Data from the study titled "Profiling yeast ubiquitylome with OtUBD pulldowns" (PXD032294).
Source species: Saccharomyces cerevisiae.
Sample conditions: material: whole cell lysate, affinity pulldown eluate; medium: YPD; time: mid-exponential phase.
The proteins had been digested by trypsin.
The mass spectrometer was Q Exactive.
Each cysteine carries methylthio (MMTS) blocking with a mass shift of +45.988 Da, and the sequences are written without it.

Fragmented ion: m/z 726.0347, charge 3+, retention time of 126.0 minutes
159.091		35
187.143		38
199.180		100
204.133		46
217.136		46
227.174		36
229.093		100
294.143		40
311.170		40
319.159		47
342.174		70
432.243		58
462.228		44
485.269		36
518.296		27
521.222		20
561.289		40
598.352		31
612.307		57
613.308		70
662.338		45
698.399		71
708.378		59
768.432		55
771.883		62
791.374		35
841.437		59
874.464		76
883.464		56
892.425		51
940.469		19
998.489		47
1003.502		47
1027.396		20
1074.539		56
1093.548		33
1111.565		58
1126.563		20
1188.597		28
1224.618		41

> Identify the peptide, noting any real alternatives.
KDVAALNEFNAETNNILDGK (secure)

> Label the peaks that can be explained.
{"204.133": "y2 +GK", "319.159": "y3 +D", "432.243": "y4 +L", "874.464": "y8", "1003.502": "y9 +E", "1074.539": "y10 +A", "485.269": "b5", "598.352": "b6 +L", "841.437": "b8 +NE", "342.174": "internal-NNI"}

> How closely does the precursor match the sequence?
Error in ppm: +0.7 (calculated m/z 726.0342).

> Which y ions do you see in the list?
y2, y3, y4, y8, y9 and y10.